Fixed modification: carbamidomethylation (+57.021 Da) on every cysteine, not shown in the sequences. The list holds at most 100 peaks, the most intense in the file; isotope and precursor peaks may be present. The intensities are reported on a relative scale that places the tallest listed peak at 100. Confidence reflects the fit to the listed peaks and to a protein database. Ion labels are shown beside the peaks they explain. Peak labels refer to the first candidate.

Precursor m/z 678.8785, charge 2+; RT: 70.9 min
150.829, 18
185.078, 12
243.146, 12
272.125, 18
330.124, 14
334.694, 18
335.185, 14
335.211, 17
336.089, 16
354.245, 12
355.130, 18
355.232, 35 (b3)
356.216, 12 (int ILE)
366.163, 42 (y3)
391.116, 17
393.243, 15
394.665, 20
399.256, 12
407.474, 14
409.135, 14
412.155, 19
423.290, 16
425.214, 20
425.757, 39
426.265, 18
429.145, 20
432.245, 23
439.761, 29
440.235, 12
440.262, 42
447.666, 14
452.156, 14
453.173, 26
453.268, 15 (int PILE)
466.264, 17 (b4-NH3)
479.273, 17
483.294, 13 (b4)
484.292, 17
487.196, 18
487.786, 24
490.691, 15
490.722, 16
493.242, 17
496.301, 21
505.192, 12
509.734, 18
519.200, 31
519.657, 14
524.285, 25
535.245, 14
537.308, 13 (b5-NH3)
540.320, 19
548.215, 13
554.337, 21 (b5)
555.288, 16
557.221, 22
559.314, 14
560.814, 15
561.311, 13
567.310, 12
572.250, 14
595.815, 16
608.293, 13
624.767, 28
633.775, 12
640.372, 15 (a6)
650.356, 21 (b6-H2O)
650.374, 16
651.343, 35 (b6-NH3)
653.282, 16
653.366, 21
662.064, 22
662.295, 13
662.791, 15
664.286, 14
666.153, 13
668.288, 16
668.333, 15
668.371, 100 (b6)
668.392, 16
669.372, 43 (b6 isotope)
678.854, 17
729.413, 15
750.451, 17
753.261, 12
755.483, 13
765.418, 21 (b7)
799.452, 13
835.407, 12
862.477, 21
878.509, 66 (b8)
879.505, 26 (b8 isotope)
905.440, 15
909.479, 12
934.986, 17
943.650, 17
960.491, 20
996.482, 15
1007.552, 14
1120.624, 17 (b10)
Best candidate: QLLQANPILEAF [95%] or QIIQANPLLEAF [5%]
Modifications: none; Cleavage: one end was not made by the enzyme

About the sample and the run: The analysed material came from Homo sapiens. Sample conditions: strain: FreeStyle 293-F; material: cells; treatment: glucagon (1-29); dose: 1 µM; time: 10 min. Digested with trypsin.